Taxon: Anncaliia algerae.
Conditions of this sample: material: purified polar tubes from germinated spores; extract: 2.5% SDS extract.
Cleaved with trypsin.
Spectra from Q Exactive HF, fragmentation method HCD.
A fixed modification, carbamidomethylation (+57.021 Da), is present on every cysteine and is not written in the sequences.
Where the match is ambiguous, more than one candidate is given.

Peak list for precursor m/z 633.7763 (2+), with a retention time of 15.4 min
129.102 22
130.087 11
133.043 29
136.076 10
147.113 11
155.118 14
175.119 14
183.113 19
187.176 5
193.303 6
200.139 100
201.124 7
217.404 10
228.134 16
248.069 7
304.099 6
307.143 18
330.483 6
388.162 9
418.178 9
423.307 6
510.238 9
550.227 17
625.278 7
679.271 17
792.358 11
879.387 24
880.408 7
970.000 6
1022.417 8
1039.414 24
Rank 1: NLCSLENECK
Est. probability: 99%
Calculated monoisotopic mass: 1265.5380 Da
Matched intensity: 75%
Bonds covered: 7 of 9
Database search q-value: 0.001
Protein match: SUN domain-containing protein (H312_02693, A0A059EYC0)
Protein positions: 124-133
Species: Anncaliia algerae
Precursor neutral mass: 1265.538 Da
Identified fragments: y1 +K (147.11); y2 +C (307.14); y4 +NE (550.23); y5 +E (679.27); y6 +L (792.36); y7 +S (879.39); y8 +C (1039.41); b2 +NL (228.13); b3 +C (388.16); y1-H2O (129.10); y1-NH3 (130.09); y3-H2O (418.18); a2 (200.14); SL-H2O internal (183.11); SL internal (201.12); CS internal (248.07); imm(C(cam)) (133.04)